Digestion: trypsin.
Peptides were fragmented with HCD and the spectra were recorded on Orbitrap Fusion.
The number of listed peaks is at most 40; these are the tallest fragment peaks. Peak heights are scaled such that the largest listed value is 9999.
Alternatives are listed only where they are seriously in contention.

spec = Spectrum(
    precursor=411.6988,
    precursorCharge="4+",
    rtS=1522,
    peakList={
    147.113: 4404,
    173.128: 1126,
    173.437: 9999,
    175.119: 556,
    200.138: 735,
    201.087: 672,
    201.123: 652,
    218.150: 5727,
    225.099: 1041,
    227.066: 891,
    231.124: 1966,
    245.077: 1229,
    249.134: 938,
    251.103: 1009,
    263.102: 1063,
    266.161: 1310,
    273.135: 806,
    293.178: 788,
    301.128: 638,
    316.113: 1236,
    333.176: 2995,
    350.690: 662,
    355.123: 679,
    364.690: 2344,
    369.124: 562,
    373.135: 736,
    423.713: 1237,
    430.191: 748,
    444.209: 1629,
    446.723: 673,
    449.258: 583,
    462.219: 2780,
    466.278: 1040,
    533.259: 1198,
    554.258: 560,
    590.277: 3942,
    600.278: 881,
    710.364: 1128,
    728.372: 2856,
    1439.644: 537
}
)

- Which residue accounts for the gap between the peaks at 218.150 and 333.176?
  The separation is 115.026, consistent with aspartate (D) at residue mass 115.027.

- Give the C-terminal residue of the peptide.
  Lysine, symbol K.

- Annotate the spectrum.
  [(147.113, "y1"), (218.150, "y2"), (333.176, "y3"), (462.219, "y4"), (533.259, "y5"), (590.277, "y6"), (266.161, "b2"), (466.278, "b4"), (728.372, "b6"), (364.690, "b6^2+"), (200.138, "y2-18"), (201.123, "y2-17"), (444.209, "y4-18"), (249.134, "b2-17"), (710.364, "b6-18"), (201.087, "int(AE)"), (225.099, "int(HS)"), (227.066, "int(ED-18)"), (245.077, "int(ED)"), (263.102, "int(FD)"), (316.113, "int(AED)"), (373.135, "int(GAED)")]

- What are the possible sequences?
  KHSLFDYYGAEDAK
Match confidence: 99%